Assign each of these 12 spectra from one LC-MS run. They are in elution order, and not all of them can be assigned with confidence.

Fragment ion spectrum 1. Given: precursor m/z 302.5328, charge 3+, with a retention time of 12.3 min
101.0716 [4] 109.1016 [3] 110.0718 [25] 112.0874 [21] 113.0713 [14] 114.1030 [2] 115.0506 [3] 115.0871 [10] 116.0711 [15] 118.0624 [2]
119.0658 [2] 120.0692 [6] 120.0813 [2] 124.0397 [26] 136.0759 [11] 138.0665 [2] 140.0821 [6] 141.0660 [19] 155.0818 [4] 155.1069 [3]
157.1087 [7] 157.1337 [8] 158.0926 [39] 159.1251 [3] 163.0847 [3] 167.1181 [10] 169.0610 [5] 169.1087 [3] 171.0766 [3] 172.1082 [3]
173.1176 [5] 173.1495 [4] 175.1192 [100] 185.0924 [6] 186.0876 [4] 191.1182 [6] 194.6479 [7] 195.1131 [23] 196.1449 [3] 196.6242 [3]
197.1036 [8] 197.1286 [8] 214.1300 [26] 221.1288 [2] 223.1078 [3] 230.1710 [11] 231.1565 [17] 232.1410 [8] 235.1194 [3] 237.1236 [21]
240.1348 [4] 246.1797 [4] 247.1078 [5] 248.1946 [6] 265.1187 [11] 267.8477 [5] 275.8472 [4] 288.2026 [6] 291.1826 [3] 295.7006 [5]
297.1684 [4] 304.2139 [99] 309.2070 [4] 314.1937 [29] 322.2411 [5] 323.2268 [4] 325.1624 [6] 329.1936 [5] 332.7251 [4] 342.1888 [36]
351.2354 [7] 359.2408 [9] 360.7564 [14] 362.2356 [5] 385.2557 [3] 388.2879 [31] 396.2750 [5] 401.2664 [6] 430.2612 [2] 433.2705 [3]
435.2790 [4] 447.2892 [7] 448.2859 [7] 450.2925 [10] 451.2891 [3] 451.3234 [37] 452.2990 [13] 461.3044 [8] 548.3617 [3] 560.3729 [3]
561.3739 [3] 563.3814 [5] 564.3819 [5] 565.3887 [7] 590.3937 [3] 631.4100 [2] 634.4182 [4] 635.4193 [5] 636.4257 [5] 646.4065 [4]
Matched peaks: no ion series assigned
Candidate: no reliable match

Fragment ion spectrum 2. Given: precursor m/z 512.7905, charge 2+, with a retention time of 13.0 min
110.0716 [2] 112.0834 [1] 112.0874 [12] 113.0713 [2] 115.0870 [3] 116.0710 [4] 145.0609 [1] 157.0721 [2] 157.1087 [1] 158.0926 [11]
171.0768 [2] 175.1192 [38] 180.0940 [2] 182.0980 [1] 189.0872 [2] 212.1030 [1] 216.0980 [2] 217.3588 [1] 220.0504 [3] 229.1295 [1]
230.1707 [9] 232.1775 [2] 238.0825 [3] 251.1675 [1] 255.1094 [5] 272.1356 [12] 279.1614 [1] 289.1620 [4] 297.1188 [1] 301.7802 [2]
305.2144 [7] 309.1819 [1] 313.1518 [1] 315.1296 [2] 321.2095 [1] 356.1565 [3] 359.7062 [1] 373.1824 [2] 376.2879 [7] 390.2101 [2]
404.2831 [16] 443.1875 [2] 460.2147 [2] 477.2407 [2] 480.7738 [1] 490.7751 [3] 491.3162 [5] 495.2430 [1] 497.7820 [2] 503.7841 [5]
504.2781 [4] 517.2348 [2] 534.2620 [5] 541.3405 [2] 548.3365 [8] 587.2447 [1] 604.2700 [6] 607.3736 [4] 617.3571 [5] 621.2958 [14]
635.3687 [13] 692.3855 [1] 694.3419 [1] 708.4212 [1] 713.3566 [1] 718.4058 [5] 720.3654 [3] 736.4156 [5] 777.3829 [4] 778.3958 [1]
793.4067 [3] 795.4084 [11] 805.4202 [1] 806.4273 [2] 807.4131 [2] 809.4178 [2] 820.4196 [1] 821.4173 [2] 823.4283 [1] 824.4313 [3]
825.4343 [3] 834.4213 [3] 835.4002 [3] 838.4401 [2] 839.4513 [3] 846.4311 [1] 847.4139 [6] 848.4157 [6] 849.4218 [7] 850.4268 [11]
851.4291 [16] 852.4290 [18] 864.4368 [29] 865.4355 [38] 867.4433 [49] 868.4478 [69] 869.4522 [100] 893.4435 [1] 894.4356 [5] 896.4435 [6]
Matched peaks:
y1 +R	175.1192
y2 +N	289.1620
y3 +T	390.2101
y4 +S	477.2407
y5 +G	534.2620
y6 +S	621.2958
b1 +(tmtpro)-V	404.2831
b2 +S	491.3162
b3 +G	548.3365
b4 +S	635.3687
b5 +T	736.4156
y1-H2O	157.1087
y1-NH3	158.0926
y2-NH3	272.1356
y3-NH3	373.1824
y4-NH3	460.2147
y5-NH3	517.2348
y6-NH3	604.2700
b4-H2O	617.3571
b5-H2O	718.4058
a1	376.2879
a4	607.3736
a5	708.4212
prec-H2O(2+)	503.7841
prec-NH3(2+)	504.2781
immonium R-NH3	112.0874
cleaved tag	305.2144
Candidate: (tmtpro)-VSGSTNR (confidence 95%)
Molecular formula: C35[13C]7H74N12[15N]2O15
Residues the ladder does not order: none

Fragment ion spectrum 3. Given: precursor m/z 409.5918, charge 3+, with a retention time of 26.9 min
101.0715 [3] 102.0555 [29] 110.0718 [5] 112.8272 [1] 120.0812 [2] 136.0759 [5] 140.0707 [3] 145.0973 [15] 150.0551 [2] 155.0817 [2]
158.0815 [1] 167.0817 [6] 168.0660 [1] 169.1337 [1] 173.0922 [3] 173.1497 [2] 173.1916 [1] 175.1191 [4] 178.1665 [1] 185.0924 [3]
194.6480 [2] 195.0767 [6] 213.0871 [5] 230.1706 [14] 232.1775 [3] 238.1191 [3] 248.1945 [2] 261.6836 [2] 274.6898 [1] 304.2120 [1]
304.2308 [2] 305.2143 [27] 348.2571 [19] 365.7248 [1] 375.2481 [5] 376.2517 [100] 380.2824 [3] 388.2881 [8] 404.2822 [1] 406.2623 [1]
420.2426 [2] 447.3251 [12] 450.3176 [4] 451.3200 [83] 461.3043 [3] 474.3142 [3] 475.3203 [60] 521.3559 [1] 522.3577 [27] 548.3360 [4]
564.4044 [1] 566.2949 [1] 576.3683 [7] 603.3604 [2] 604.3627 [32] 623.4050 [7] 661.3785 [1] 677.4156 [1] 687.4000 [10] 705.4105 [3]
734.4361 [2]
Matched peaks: no ion series assigned
Candidate: not identified

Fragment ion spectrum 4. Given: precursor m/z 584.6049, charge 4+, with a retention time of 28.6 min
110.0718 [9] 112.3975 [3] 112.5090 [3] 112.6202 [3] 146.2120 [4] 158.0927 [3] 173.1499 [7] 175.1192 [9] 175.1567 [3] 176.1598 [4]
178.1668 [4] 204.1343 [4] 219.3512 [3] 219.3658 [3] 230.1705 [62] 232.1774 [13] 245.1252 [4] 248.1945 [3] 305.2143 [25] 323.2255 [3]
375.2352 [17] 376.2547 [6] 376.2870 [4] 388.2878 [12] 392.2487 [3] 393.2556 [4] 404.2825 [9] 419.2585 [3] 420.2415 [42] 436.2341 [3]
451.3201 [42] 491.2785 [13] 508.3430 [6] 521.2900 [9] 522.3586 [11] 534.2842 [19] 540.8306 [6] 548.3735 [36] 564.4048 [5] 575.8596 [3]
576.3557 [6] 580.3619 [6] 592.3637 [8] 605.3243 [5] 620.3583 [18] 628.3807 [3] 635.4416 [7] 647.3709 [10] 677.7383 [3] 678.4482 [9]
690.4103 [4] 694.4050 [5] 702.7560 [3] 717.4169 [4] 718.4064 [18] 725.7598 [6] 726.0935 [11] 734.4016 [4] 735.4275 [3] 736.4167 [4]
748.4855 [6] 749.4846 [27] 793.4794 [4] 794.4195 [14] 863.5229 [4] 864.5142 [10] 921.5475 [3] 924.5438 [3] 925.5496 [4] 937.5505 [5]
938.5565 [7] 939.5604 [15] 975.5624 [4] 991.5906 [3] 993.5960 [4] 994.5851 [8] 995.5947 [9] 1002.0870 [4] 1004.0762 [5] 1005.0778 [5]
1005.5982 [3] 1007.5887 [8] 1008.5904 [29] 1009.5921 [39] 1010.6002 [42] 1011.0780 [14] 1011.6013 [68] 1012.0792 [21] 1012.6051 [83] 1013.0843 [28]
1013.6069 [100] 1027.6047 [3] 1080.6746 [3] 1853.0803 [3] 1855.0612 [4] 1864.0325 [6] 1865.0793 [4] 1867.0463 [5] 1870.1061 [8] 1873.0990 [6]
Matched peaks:
y1 +K(tmtpro)	451.3201
y2 +E	580.3619
y3 +N	694.4050
y5(2+) +EK(tmtpro)	628.3807
y5(3+)	419.2585
b1 +(tmtpro)-V	404.2825
b4(2+) +K(tmtpro)ED	540.8306
a1	376.2870
cleaved tag	305.2143
Candidate: (tmtpro)-VK(tmtpro)EDEK(tmtpro)NEK(tmtpro) (confidence 75%)

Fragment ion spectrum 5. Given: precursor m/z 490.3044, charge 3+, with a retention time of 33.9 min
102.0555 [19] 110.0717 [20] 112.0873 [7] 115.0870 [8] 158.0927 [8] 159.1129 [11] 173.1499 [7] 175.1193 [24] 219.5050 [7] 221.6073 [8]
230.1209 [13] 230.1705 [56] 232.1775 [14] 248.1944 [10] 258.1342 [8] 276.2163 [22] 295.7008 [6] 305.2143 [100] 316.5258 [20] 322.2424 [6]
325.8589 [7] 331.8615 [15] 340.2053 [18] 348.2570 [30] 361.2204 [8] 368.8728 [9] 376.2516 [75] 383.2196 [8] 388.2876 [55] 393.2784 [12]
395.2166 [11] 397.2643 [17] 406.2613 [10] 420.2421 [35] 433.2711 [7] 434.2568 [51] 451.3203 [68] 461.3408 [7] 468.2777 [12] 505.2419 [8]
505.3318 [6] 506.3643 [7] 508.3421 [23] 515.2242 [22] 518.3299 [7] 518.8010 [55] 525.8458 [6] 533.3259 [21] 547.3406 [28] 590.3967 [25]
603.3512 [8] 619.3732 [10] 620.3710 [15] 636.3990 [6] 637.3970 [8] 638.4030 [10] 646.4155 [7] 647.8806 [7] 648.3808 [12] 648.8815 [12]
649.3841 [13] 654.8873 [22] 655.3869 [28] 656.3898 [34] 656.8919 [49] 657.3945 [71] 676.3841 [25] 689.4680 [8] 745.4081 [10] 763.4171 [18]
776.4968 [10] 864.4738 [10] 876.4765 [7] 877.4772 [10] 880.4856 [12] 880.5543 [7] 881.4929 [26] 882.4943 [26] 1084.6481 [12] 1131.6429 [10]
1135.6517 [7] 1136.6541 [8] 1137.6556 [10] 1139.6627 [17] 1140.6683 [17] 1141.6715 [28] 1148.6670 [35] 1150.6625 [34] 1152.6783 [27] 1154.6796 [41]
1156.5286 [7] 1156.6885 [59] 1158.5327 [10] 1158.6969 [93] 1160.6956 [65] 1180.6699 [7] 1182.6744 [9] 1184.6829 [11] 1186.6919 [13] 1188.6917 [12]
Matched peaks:
y1 +K(tmtpro)	451.3203
y4(2+) +SVR	397.2643
y6(2+) +LE	518.3299
b1 +(tmtpro)-E	434.2568
b2 +L	547.3406
b3 +E	676.3841
b4 +S	763.4171
y2-NH3	590.3967
y2-NH3(2+)	295.7008
y3-NH3	689.4680
y4-NH3	776.4968
b4-H2O	745.4081
a1	406.2613
immonium E	102.0555
immonium R-NH3	112.0873
cleaved tag	305.2143
Candidate: (tmtpro)-ELESVRK(tmtpro) (confidence 50%)

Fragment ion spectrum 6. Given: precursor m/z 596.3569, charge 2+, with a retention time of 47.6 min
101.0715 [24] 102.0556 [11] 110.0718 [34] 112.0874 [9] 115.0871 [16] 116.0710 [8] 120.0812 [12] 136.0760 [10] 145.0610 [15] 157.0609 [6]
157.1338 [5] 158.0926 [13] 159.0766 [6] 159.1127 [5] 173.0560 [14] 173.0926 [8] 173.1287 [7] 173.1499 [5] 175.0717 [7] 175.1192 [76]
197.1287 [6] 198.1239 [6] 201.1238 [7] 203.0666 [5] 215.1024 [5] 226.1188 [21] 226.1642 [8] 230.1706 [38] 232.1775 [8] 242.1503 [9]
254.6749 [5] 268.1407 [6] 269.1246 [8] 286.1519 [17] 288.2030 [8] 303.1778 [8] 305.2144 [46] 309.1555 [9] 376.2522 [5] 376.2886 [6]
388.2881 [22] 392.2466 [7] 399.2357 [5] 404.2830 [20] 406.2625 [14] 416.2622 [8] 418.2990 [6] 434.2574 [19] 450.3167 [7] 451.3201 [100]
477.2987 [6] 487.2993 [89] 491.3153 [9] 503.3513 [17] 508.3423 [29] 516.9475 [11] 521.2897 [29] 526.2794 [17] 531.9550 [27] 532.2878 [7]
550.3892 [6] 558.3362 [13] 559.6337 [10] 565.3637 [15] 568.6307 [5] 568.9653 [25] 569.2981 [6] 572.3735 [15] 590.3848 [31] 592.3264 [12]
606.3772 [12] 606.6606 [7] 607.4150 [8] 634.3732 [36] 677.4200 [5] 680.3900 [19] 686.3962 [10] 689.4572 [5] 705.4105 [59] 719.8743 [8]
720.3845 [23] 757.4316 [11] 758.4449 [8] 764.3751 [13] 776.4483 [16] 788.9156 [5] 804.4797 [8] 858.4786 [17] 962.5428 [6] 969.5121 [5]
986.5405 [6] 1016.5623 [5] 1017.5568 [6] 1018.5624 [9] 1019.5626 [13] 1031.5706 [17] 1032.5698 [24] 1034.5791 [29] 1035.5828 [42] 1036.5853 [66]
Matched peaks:
y1 +R	175.1192
y2 +Q	303.1778
y3 +L	416.2622
y4 +A	487.2993
b1 +(tmtpro)-S	392.2466
b2 +V	491.3153
b3 +V	590.3848
b4 +D	705.4105
b5 +A	776.4483
y1-NH3	158.0926
y2-NH3	286.1519
y3-NH3	399.2357
b3-H2O	572.3735
b5-H2O	758.4449
a4	677.4200
immonium Q	101.0715
immonium R-NH3	112.0874
cleaved tag	305.2144
Candidate: (tmtpro)-SVVDALQR (confidence 85%); or (tmtpro)-SVVDAIQR (confidence 10%)
The sequence fits with Ile and with Leu.
Molecular formula: C45[13C]7H91N13[15N]2O16
Residues the ladder does not order: none

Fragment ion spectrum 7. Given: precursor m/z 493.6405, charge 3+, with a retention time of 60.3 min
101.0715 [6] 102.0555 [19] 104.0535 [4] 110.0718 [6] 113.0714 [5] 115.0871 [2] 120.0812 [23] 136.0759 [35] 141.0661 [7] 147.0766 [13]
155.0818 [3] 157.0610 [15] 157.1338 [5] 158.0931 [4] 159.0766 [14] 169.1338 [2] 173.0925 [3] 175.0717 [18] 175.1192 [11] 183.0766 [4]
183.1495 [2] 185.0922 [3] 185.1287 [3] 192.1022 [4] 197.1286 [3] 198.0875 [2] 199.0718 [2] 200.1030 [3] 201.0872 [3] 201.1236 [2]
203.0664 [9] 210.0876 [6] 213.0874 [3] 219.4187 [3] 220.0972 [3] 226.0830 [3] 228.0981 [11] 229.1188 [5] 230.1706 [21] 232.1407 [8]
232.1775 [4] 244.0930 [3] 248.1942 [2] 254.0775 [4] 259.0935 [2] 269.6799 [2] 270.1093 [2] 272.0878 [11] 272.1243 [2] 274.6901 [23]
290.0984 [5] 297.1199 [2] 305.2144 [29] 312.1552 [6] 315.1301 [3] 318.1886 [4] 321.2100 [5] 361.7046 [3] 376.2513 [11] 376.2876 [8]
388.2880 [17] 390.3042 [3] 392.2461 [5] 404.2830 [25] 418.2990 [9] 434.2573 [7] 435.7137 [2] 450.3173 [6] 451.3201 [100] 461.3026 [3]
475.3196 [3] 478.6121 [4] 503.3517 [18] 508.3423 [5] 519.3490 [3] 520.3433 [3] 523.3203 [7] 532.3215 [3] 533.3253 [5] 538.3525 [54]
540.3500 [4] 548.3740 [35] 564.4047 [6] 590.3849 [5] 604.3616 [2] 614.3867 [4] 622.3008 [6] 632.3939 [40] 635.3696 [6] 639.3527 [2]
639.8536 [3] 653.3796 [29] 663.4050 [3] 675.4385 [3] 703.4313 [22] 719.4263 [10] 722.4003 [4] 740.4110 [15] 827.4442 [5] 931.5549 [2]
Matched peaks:
y1 +K(tmtpro)	451.3201
y2 +P	548.3740
y2(2+)	274.6901
y3 +D	663.4050
b1 +(tmtpro)-V	404.2830
b2 +V	503.3517
b3 +E	632.3939
b4 +A	703.4313
b3-H2O	614.3867
a1	376.2876
a4	675.4385
immonium E	102.0555
cleaved tag	305.2144
Candidate: (tmtpro)-VVEALDPK(tmtpro) (confidence 90%)
Molecular formula: C55[13C]14H117N11[15N]4O19
Residues the ladder does not order: none

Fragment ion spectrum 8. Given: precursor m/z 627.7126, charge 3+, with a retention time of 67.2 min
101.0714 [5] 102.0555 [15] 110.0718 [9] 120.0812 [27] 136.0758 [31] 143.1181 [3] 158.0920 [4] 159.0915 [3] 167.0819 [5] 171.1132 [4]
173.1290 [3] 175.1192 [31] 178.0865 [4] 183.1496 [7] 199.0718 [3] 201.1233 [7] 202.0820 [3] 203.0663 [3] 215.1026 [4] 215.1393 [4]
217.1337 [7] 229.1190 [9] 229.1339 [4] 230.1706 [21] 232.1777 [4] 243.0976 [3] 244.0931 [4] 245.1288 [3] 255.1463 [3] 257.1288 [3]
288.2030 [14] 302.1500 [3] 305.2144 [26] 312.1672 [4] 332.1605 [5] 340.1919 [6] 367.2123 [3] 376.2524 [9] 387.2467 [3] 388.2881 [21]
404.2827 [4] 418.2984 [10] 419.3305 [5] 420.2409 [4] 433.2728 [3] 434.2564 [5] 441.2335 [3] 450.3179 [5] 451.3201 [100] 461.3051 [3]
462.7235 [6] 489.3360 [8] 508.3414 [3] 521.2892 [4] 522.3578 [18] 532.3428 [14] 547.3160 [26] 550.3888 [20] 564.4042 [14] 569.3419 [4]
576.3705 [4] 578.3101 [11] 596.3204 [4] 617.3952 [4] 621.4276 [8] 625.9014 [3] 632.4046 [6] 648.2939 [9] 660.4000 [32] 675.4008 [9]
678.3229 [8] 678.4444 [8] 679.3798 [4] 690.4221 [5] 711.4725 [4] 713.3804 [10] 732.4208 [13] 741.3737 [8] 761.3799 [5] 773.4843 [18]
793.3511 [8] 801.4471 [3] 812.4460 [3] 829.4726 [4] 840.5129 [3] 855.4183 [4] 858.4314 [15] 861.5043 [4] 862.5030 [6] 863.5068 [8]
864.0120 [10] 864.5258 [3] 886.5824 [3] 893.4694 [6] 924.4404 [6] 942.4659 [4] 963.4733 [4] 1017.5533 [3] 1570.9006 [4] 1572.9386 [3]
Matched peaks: no ion series assigned
Candidate: unknown

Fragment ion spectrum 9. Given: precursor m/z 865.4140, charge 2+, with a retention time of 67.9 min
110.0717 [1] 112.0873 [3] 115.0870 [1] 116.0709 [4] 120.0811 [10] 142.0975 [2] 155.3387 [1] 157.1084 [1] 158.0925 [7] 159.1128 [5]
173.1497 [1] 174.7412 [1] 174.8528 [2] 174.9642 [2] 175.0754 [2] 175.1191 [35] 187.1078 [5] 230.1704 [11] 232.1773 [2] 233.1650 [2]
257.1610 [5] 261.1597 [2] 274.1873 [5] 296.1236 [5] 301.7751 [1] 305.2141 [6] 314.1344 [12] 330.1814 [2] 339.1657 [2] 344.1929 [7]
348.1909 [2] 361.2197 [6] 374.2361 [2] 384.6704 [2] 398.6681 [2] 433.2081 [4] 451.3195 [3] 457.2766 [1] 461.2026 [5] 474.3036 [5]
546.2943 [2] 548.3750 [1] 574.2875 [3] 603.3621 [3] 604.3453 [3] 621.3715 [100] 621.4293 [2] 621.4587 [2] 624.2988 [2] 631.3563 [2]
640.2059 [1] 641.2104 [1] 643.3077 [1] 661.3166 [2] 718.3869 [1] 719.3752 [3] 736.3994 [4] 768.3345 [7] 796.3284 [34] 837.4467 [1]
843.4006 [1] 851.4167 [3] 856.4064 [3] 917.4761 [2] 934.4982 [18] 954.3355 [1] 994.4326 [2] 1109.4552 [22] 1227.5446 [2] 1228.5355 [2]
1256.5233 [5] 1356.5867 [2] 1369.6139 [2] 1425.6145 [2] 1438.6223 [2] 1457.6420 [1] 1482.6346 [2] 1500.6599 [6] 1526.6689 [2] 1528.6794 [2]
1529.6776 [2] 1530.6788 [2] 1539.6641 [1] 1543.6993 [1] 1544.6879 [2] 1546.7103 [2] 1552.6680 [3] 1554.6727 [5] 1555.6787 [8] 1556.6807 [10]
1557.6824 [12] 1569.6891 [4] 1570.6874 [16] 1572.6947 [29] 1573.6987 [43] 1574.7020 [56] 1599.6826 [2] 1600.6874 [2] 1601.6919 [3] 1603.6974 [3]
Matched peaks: no ion series assigned
Candidate: unidentified

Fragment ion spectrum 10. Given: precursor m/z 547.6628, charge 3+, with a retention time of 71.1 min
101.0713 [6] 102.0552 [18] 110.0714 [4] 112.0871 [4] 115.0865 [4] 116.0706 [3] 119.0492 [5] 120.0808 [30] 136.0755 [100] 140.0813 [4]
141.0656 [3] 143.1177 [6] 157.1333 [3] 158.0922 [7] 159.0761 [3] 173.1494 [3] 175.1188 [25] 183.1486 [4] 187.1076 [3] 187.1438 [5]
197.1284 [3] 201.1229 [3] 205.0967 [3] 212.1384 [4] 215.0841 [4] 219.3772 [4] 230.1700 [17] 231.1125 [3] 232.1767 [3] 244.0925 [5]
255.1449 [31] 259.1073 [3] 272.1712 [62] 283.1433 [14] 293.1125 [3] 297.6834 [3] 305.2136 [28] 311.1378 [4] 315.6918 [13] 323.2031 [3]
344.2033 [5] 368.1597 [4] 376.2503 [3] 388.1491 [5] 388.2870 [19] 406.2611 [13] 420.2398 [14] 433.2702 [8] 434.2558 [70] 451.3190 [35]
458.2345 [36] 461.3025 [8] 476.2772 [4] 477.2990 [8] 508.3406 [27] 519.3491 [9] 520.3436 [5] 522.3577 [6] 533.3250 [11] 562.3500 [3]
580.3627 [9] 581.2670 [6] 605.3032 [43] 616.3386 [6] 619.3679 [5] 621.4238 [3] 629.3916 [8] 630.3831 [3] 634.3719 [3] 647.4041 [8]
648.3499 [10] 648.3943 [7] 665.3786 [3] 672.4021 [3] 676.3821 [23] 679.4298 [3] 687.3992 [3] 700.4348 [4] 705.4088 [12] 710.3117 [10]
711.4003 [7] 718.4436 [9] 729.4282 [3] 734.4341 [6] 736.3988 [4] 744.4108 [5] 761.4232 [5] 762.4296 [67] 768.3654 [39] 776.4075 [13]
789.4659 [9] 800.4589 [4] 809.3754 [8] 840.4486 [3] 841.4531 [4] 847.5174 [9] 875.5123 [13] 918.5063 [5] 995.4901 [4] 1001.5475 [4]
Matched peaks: no ion series assigned
Candidate: no confident match
Some peaks fit a peptide that may have been co-isolated: (tmtpro)-ELTGGIYFGEPR (3+), giving y1 175.1188, y2 272.1712, y4 458.2345, y5 605.3032, b4 705.4088, b5 762.4296, y6 768.3654, b6 875.5123, y9 995.4901

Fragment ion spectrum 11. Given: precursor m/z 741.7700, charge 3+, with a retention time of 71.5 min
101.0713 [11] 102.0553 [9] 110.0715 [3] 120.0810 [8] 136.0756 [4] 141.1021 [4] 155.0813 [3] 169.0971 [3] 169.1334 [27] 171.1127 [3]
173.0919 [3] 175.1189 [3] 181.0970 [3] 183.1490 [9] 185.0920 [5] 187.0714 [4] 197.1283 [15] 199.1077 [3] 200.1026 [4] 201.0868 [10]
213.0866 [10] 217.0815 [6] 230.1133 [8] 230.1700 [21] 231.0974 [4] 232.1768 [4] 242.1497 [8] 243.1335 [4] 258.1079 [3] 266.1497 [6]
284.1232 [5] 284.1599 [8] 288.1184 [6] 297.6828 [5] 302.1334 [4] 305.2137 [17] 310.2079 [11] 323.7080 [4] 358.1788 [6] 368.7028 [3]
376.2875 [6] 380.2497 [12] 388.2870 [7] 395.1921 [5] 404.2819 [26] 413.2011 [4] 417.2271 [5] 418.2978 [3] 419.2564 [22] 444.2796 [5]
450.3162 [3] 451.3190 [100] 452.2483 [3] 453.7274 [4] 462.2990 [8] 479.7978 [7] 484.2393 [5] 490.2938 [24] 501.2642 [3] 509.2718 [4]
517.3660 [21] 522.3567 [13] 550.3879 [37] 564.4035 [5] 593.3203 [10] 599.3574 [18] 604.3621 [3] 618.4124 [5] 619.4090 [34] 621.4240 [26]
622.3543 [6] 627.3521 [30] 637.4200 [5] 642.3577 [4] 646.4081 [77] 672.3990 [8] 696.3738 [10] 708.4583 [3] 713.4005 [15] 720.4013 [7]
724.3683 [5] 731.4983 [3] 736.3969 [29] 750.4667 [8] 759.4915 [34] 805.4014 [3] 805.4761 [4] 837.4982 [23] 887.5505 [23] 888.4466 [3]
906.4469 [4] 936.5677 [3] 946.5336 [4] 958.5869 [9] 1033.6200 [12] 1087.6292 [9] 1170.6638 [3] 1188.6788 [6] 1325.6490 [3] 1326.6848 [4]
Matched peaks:
y1 +K(tmtpro)	451.3190
y2 +V	550.3879
b1 +(tmtpro)-I	418.2978
b2 +V	517.3660
b3 +E	646.4081
b4 +L	759.4915
b5 +Q	887.5505
a3	618.4124
a4	731.4983
immonium Q	101.0713
immonium E	102.0553
cleaved tag	305.2137
Candidate: (tmtpro)-IVELQRWC(cam)RQVK(tmtpro) (confidence 75%)
Further peaks fit a co-eluting peptide: (tmtpro)-VIEIQAETPVSEAVK(tmtpro) (3+), giving y3 621.4240, y4 750.4667, y5 837.4982, y6 936.5677, b6 958.5869, y7 1033.6200, b7 1087.6292, b8 1188.6788

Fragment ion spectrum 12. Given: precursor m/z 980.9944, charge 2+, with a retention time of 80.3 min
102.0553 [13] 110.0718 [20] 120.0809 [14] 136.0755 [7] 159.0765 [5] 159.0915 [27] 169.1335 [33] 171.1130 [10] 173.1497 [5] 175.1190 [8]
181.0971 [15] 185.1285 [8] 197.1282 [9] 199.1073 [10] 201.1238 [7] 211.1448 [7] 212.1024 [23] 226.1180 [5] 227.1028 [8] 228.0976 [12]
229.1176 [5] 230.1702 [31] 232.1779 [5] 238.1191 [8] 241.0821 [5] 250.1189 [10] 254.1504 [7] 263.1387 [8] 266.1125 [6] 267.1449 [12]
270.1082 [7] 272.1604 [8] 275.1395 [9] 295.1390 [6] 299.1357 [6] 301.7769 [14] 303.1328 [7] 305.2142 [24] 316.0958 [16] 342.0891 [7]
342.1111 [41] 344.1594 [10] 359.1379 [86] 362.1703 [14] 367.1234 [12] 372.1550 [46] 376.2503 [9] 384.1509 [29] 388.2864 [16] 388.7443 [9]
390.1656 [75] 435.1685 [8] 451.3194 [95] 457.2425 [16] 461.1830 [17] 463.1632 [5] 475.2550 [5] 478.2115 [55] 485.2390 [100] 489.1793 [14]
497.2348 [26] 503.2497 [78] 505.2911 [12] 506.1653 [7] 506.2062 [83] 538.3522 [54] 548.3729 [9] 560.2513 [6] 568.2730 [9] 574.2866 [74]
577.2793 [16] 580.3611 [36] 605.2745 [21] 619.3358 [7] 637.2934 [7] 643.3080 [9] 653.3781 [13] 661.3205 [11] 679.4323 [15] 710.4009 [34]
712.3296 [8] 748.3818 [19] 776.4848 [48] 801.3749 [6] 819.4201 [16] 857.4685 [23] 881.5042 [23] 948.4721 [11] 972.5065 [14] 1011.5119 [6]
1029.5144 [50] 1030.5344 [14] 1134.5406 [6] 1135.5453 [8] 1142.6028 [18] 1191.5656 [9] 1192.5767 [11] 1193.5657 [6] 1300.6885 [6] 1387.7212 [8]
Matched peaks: no ion series assigned
Candidate: unidentified

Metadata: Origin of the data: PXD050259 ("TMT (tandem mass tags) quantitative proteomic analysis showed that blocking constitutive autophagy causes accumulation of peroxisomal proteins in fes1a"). The sample under study is from Arabidopsis thaliana. The study asks how autophagy contributes to acquired thermotolerance in Arabidopsis lacking the HSP70 co-chaperone FES1a. atg7 and atg7 fes1a seedlings were heat-acclimated, exposed to lethal heat stress and allowed to recover for 24 h, with unstressed seedlings as controls, in three biological replicates. Proteomes were compared by TMT quantitative proteomics. Experimental condition: material: seedlings; medium: MS solid medium. Digestion enzyme: trypsin. Fragment spectra were generated by HCD and measured on Q Exactive HF.